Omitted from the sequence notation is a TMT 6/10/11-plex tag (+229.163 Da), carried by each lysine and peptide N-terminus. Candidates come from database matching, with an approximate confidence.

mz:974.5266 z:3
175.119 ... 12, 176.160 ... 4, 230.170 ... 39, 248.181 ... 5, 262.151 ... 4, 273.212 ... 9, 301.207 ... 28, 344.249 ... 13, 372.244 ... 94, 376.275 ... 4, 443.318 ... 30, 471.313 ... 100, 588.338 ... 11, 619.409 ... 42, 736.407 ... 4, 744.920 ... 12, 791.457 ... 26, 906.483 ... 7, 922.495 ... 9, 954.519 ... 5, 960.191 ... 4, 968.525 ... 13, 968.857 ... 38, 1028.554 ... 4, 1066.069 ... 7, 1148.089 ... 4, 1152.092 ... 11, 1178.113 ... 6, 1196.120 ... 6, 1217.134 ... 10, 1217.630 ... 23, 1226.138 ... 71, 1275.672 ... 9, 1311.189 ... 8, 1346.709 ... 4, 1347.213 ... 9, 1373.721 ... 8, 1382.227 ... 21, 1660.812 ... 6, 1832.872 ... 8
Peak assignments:
| m/z | ion |
|---|---|
| 175.119 | y1 +R |
| 262.151 | y2 +S |
| 619.409 | y3 +K |
| 791.457 | y5 +GD |
| 906.483 | y6 +D |
| 588.338 | y8(2+) +LR |
| 744.920 | y11(2+) +ALE |
| 1226.138 | y21(2+) |
| 1275.672 | y22(2+) +V |
| 1311.189 | y23(2+) +A |
| 301.207 | b1 +A |
| 372.244 | b2 +A |
| 471.313 | b3 +V |
| 1028.554 | b10 |
| 1066.069 | b19(2+) |
| 1152.092 | b21(2+) +GD |
| 736.407 | y11-17(2+) |
| 1217.134 | y21-18(2+) |
| 1217.630 | y21-17(2+) |
| 273.212 | a1 |
| 344.249 | a2 |
| 443.318 | a3 |
| 968.525 | prec-18(3+) |
| 968.857 | prec-17(3+) |
| 230.170 | cleaved tag |
Proposed sequence: AAVPSGASTGIYEALELRDGDKSR
Estimated confidence: fairly high
Modifications: only the fixed ones; Explained intensity: 85%; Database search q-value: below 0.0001; Source protein: Beta-enolase (ENO3, F7C959); Organism: Equus caballus; Observed mass: 2920.558 Da; Residues the ladder does not order: P4-G10, I11-E13, A14-E16, L17-R18, G20-D21

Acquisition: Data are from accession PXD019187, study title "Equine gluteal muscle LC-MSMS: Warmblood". The material is from Equus caballus. The sample: strain: Warmblood; material: gluteus medius muscle; mixed groups: myofibrillar myopathy and control horses in one TMT10 set; extract: RIPA buffer protein extract, tryptic peptides. Digestion was done with trypsin. Instrument used: Q Exactive HF.